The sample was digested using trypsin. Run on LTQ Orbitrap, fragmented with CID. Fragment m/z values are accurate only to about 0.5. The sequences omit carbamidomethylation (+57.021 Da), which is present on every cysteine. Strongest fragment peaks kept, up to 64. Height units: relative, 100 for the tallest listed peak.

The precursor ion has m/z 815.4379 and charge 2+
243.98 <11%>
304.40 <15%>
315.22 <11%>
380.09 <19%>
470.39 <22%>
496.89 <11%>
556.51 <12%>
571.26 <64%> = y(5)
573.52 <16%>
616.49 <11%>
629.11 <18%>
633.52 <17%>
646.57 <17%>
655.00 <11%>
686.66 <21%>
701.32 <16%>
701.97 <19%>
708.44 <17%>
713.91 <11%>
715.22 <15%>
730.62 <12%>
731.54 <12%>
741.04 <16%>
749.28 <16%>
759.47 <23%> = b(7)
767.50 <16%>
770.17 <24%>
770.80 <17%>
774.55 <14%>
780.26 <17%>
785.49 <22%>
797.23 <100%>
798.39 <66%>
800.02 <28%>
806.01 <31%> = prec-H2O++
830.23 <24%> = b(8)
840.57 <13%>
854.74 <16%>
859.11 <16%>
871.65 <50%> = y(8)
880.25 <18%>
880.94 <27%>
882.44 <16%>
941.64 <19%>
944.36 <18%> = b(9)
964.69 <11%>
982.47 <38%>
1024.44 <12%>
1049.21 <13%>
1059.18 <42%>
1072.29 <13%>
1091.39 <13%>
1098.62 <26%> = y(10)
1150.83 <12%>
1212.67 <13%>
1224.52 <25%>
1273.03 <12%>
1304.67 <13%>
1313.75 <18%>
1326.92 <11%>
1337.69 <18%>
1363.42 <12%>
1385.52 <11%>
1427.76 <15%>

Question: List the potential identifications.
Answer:
  SVVFVNLANDPAVER | 0.99

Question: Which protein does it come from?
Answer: V-type ATP synthase beta chain (ntpB, A0A136WD19, Anaerotignum neopropionicum), residues 207 to 221.

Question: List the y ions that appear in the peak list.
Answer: y5, y8 and y10.

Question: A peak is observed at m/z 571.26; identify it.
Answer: The peak at m/z 571.26 is y(5): the last 5 residues (PAVER), charge 1+.